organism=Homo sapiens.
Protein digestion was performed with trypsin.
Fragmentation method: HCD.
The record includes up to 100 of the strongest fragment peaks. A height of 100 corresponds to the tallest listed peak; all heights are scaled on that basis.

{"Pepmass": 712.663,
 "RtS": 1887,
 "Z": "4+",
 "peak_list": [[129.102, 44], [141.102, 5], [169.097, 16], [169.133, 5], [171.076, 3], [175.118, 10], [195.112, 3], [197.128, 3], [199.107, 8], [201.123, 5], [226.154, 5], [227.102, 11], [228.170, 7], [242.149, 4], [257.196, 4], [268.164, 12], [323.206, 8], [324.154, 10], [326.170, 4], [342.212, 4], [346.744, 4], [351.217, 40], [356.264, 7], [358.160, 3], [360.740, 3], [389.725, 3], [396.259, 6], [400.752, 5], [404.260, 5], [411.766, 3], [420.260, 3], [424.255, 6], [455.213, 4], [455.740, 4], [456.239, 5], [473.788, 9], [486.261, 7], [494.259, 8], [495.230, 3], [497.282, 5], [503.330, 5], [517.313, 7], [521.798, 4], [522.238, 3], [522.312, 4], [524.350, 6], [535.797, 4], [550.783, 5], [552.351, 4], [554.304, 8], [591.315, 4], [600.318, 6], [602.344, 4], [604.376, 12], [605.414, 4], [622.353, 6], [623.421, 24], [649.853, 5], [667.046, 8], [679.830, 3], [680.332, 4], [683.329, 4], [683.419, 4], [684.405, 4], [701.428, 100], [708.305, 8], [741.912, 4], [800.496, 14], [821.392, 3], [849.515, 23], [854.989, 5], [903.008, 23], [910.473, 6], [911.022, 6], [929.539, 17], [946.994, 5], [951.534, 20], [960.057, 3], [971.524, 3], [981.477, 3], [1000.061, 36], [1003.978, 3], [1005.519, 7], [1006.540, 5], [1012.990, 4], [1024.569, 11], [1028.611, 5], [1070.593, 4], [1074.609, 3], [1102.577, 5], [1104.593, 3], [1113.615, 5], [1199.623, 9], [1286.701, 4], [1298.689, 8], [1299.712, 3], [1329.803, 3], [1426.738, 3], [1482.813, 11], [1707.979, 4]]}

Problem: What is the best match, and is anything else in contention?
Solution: VKKPAVPEPPPPKPVEEVEVPTVTKR
Estimated probability: 99%

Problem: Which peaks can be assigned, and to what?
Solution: y6 at 701.428, y6^2 at 351.217, y18^2 at 1000.061, b6 at 623.421, y16^2 at 903.008, b8 at 849.515, y17^2 at 951.534, y8 at 929.539, internal-PA at 169.097, y7 at 800.496, internal-PAV at 268.164, y5 at 604.376, y13 at 1482.813, b19^2 at 1024.569, internal-PE at 227.102, y1 at 175.118, internal-PEP at 324.154, b9^2 at 473.788, internal-PPK at 323.206, y18^3 at 667.046, internal-PT at 199.107, internal-PAVPE at 494.259, b3 at 356.264, b2 at 228.170, internal-PPPPK at 517.313, internal-KPAV at 396.259, b5 at 524.350, internal-KP at 226.154, internal-VP-CO at 169.133, y3 at 404.260, y7^2 at 400.752, y9 at 1028.611, y4 at 503.330, internal-TV at 201.123, internal-PA-CO at 141.102, internal-PVEE at 455.213, y6-NH3 at 684.405, internal-VPE at 326.170, y6-H2O^2 at 342.212, y11 at 1286.701, b6-H2O at 605.414, internal-KK at 257.196, y13^2 at 741.912, b13^2 at 683.419, b10^2 at 522.312, y16^3 at 602.344, internal-PAVPEP at 591.315, internal-PPPK at 420.260, y20-NH3^2 at 1104.593, internal-PP at 195.112, internal-VP at 197.128, b18^2 at 960.057, internal-VEE at 358.160, b7^2 at 360.740

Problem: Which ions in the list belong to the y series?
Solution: y1, y3, y4, y5, y6, y7, y8, y9, y11, y13, y16, y17 and y18.

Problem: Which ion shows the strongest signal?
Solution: m/z 701.428 = y6; the last 6 residues (PTVTKR), charge 1+.